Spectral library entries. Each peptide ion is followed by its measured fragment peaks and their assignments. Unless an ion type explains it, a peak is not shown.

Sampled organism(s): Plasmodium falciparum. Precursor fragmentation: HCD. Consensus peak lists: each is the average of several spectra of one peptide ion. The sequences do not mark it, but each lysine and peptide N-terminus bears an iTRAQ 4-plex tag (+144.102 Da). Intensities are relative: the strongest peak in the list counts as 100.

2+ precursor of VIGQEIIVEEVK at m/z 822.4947
ion 101.071: 10 "Imm-Q"
ion 102.055: 8 "Imm-E"
ion 145.108: 68 "tag ion"
ion 216.182: 30 "a1"
ion 229.119: 9 "int(VE)"
ion 244.178: 57 "b1"
ion 291.216: 100 "y1"
ion 315.131: 10 "int(GQE)"
ion 357.263: 20 "b2"
ion 390.285: 48 "y2"
ion 414.285: 16 "b3"
ion 428.216: 12 "int(IGQE)"
ion 501.318: 13 "y3-H2O"
ion 514.349: 9 "a4"
ion 519.327: 25 "y3"
ion 542.346: 26 "b4"
ion 630.363: 11 "y4-H2O"
ion 648.371: 32 "y4"
ion 671.388: 54 "b5"
ion 747.441: 35 "y5"
ion 784.473: 36 "b6"
ion 860.526: 26 "y6"
ion 897.558: 16 "b7"
ion 973.610: 14 "y7"
ion 1102.653: 12 "y8"
ion 1287.735: 14 "y10"
ion 1400.821: 11 "y11"
Confidence in the match: 0.99